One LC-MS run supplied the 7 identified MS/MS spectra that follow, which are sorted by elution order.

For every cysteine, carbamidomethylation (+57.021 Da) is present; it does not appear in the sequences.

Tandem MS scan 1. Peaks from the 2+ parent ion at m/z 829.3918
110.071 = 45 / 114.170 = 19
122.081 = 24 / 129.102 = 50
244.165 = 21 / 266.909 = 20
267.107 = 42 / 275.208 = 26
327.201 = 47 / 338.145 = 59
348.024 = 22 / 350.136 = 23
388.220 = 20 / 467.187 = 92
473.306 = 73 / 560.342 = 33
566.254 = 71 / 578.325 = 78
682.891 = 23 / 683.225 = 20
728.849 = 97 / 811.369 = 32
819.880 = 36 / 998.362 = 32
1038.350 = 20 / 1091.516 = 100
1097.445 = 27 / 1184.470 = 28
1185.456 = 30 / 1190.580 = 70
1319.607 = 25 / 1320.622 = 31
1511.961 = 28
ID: AEHEVSDDDVSPTKK at M+1 [firm]
Mods: none
From protein: Stomatal closure-related actin-binding protein 1 (AXG93_402s1170, A0A176WCP6)
Annotation: 275.208: y2, 473.306: y4, 560.342: y5, 1091.516: y10, 1190.580: y11, 1319.607: y12, 728.849: y13 2+, 338.145: b3, 467.187: b4, 566.254: b5, 998.362: b9, 1097.445: b10, 1184.470: b11, 129.102: y1-H2O, 819.880: parent-H2O 2+, 267.107: internal EH, 327.201: internal PTK, 110.071: immonium H, 1320.622: y12 13C

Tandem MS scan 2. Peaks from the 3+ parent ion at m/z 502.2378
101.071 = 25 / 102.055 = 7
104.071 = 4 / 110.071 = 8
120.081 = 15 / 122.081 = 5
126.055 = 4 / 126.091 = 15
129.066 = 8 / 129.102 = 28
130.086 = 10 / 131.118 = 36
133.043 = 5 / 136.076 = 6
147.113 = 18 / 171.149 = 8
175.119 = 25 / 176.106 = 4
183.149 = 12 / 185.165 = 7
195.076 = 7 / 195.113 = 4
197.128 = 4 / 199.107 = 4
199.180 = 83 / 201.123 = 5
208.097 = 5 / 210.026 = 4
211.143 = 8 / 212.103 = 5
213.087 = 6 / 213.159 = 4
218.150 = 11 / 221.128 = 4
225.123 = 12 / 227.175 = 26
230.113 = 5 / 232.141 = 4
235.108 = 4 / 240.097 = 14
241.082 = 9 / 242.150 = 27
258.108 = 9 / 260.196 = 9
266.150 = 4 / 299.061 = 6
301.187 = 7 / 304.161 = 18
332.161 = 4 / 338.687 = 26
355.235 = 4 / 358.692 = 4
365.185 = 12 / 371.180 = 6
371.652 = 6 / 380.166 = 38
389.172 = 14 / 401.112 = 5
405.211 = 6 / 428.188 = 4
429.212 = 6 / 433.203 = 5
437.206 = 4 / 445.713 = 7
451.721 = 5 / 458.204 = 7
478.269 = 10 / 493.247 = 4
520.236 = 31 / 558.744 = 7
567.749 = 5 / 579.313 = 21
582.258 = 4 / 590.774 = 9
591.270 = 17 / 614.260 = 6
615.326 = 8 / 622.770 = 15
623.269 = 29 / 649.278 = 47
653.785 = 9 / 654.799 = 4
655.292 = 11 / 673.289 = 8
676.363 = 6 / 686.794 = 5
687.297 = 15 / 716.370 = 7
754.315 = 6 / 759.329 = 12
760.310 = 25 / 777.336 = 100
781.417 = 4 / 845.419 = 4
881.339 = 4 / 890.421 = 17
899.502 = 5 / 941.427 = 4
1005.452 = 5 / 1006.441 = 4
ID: LQQECETHIM[Oxidation]AK at M+1 [firm]
Mods: oxidation on M10
Annotation: 147.113: y1, 218.150: y2, 365.185: y3, 478.269: y4, 615.326: y5, 716.370: y6, 358.692: y6 2+, 845.419: y7, 1005.452: y8, 567.749: y9 2+, 242.150: b2, 129.102: y1-H2O, 130.086: y1-NH3, 201.123: y2-NH3, 301.187: y3-CH4SO, 781.417: y7-CH4SO, 558.744: y9-H2O 2+, 622.770: y10-H2O 2+, 623.269: y10-NH3 2+, 687.297: y11-NH3 2+, 225.123: b2-NH3, 101.071: immonium Q, 102.055: immonium E, 110.071: immonium H, 133.043: immonium C(cam)

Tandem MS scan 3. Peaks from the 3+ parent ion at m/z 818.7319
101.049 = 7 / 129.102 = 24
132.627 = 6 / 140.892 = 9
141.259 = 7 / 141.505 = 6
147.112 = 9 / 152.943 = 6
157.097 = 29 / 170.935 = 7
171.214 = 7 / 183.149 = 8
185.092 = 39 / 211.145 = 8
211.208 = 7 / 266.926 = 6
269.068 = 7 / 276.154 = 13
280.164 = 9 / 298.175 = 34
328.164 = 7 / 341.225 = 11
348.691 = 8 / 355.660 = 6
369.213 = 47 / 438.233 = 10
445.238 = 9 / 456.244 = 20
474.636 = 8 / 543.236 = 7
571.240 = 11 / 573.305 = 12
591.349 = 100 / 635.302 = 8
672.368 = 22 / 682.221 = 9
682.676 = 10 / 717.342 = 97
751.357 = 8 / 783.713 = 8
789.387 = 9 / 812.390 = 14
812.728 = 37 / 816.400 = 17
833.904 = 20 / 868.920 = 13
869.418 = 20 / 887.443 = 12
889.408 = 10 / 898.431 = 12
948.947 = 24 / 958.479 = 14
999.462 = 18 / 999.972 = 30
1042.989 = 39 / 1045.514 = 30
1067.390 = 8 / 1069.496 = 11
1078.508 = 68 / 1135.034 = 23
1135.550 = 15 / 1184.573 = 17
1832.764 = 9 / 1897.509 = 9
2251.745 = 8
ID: SPIASTTEGPKDSHSAAVPAGSEEK at M+1 [firm]
Mods: none
From protein: Uncharacterized protein (AXG93_2381s1380, A0A176VQ56)
Annotation: 147.112: y1, 276.154: y2, 717.342: y7, 816.400: y8, 887.443: y9, 958.479: y10, 1045.514: y11, 635.302: y13 2+, 833.904: y17 2+, 898.431: y18 2+, 948.947: y19 2+, 999.462: y20 2+, 1042.989: y21 2+, 1078.508: y22 2+, 1135.034: y23 2+, 789.387: y24 3+, 185.092: b2, 298.175: b3, 369.213: b4, 456.244: b5, 1184.573: b12, 868.920: b18 2+, 129.102: y1-H2O, 889.408: y18-H2O 2+, 1069.496: y22-H2O 2+, 280.164: b3-H2O, 438.233: b5-H2O, 157.097: a2, 812.390: parent-H2O 3+, 812.728: parent-NH3 3+, 183.149: internal PI-CO, 211.145: internal PI, 869.418: b18 2+ 13C, 999.972: y20 2+ 13C

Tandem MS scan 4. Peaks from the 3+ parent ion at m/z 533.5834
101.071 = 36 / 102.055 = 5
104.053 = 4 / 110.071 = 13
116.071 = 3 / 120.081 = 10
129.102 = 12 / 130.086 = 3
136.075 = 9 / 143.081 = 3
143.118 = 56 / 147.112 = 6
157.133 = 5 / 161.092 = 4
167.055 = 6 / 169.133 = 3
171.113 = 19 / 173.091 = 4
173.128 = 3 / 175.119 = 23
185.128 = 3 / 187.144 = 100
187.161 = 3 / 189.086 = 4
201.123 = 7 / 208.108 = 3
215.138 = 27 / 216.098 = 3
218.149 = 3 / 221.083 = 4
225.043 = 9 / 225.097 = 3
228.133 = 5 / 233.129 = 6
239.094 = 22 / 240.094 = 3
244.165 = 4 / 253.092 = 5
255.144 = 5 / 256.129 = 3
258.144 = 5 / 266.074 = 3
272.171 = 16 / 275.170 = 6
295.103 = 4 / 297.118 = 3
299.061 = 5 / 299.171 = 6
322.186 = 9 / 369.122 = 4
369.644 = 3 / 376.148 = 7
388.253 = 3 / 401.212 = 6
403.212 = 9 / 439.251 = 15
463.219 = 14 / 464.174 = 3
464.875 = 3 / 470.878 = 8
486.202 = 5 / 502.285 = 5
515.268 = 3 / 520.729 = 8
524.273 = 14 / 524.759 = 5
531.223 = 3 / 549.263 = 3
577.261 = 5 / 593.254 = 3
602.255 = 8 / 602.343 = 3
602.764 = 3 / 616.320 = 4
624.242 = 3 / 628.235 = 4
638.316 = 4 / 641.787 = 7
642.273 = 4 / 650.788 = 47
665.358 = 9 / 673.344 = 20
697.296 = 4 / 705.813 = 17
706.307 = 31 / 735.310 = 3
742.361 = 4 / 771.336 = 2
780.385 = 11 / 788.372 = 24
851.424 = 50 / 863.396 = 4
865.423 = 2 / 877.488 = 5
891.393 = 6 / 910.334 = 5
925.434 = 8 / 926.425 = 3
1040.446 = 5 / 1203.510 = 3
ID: AVQPYDHN[Deamidated]GNVMPR [firm]
Mods: deamidation on N8
Error: -1.5 ppm
From protein: MOSC domain-containing protein (Mp_4g08920, A0AAF6B7X2)
Annotation: 175.119: y1, 272.171: y2, 403.212: y3, 502.285: y4, 616.320: y5, 673.344: y6, 788.372: y7, 925.434: y8, 463.219: y8 2+, 1040.446: y9, 520.729: y9 2+, 1203.510: y10, 650.788: y11 2+, 171.113: b2, 299.171: b3, 255.144: y2-NH3, 771.336: y7-NH3, 593.254: y10-H2O 2+, 641.787: y11-H2O 2+, 642.273: y11-NH3 2+, 705.813: y12-H2O 2+, 706.307: y12-NH3 2+, 143.118: a2, 376.148: internal PYD, 628.235: internal PYDHN[Deamidated], 101.071: immonium Q, 104.053: immonium M, 110.071: immonium H, 136.075: immonium Y

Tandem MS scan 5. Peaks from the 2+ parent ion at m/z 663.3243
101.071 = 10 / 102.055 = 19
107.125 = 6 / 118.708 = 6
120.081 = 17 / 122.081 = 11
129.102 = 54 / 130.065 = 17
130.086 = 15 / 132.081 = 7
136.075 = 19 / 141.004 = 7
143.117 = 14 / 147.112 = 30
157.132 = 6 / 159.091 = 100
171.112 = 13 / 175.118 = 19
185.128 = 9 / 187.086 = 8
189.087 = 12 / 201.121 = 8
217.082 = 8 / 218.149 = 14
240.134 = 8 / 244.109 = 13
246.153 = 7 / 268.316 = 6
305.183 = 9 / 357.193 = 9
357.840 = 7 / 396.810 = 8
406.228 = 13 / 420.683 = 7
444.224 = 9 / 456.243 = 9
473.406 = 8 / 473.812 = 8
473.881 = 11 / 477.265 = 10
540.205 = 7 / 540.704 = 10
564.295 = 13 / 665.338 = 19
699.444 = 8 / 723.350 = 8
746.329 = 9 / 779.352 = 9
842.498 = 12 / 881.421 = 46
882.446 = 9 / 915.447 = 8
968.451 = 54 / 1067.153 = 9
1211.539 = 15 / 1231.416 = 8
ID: LGWSSETSATTGK at M+1 [firm]
Mods: none
Annotation: 147.112: y1, 305.183: y3, 406.228: y4, 477.265: y5, 564.295: y6, 665.338: y7, 881.421: y9, 968.451: y10, 1211.539: y12, 171.112: b2, 357.193: b3, 444.224: b4, 129.102: y1-H2O, 130.086: y1-NH3, 143.117: a2, 189.087: internal TS, 217.082: internal SE, 244.109: internal GW, 102.055: immonium E, 159.091: immonium W

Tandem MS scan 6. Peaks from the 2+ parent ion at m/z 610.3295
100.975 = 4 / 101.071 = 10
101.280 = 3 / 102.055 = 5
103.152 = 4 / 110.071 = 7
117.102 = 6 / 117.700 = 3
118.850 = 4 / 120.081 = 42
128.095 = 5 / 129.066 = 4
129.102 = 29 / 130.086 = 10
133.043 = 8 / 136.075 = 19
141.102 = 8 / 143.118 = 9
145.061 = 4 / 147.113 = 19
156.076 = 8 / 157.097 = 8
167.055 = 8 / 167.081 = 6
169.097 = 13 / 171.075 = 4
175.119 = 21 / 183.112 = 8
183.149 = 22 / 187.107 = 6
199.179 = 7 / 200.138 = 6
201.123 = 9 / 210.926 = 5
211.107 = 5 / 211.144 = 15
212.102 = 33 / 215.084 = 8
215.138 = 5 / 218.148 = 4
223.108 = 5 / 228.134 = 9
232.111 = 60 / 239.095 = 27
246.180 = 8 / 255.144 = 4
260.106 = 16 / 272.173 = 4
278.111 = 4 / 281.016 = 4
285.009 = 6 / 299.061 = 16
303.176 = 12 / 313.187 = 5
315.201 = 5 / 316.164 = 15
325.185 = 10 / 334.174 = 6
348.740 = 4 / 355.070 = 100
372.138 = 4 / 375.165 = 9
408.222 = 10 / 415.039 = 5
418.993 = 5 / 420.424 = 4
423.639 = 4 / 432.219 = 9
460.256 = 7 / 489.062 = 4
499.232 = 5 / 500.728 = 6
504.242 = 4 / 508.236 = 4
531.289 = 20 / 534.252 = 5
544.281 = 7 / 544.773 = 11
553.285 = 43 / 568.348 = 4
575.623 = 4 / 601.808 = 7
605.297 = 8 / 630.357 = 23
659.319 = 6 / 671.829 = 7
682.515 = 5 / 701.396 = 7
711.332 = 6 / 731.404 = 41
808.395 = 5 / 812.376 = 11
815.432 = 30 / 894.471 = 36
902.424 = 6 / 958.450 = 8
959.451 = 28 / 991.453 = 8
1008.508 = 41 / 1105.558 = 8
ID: LPNYTVVEQR at M+1 [firm]
Mods: none
From protein: Phospholipase C (Mp_4g11070, A0AAF6B8P2)
Annotation: 175.119: y1, 303.176: y2, 432.219: y3, 531.289: y4, 630.357: y5, 731.404: y6, 894.471: y7, 1008.508: y8, 1105.558: y9, 553.285: y9 2+, 211.144: b2, 325.185: b3, 544.281: y9-H2O 2+, 544.773: y9-NH3 2+, 183.149: a2, 375.165: internal PNY, 101.071: immonium Q, 102.055: immonium E, 136.075: immonium Y

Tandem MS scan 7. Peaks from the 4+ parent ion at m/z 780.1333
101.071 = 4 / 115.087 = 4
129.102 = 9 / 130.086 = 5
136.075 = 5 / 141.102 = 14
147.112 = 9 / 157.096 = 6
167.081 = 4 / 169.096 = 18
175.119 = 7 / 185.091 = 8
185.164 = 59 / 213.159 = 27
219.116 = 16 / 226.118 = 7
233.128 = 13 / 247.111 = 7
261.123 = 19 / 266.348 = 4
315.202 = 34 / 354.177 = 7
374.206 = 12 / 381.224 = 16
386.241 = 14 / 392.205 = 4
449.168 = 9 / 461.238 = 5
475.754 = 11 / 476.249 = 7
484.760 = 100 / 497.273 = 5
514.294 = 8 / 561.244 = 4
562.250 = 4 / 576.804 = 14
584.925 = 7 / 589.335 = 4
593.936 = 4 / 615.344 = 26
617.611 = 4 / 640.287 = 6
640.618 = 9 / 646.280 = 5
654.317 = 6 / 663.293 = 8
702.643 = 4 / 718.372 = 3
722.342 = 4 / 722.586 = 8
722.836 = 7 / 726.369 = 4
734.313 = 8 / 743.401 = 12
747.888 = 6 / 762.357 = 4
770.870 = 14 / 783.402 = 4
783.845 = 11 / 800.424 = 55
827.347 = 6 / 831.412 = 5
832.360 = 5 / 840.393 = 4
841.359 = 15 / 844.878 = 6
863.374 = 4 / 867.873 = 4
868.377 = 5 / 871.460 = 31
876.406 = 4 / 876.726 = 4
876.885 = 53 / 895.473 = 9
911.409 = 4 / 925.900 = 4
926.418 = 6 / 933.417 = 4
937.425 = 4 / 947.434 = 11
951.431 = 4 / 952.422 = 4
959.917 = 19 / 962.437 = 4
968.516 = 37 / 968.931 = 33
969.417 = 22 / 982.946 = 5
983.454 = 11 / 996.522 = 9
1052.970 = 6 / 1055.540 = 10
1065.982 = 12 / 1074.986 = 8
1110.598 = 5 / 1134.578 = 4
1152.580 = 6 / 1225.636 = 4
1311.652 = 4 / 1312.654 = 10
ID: LVPYLSKEEDKDM[Oxidation]DVDAPSPAGQTQAPAK at M+1 [good]
Mods: oxidation on M13
From protein: PCI domain-containing protein (AXG93_4170s1120, A0A176VMY3)
Annotation: 147.112: y1, 315.202: y3, 386.241: y4, 514.294: y5, 615.344: y6, 743.401: y7, 800.424: y8, 871.460: y9, 968.516: y10, 484.760: y10 2+, 1055.540: y11, 1152.580: y12, 576.804: y12 2+, 213.159: b2, 840.393: b14 2+, 947.434: b16 2+, 982.946: b17 2+, 1074.986: b19 2+, 129.102: y1-H2O, 130.086: y1-NH3, 497.273: y5-NH3, 726.369: y7-NH3, 783.402: y8-NH3, 392.205: y8-NH3 2+, 475.754: y10-H2O 2+, 476.249: y10-NH3 2+, 1134.578: y12-H2O, 1065.982: b19-H2O 2+, 185.164: a2, 141.102: internal AP-CO, 157.096: internal PS-CO, 167.081: internal PS-H2O, 169.096: internal AP, 185.091: internal PS, 226.118: internal PAG, 233.128: internal PY-CO, 261.123: internal PY, 354.177: internal PAGQ, 374.206: internal PYL, 461.238: internal PYLS, 589.335: internal PYLSK, 718.372: internal PYLSKE, 101.071: immonium Q, 136.075: immonium Y, 983.454: b17 2+ 13C

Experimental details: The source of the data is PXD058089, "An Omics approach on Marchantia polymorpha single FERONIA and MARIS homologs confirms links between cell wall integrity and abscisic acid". Taxon: Marchantia polymorpha. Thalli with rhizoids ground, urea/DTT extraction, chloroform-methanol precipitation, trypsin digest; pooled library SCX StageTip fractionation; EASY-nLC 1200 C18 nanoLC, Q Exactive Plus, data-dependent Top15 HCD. The proteins had been digested by trypsin. Data were collected with HCD fragmentation on Q Exactive Plus.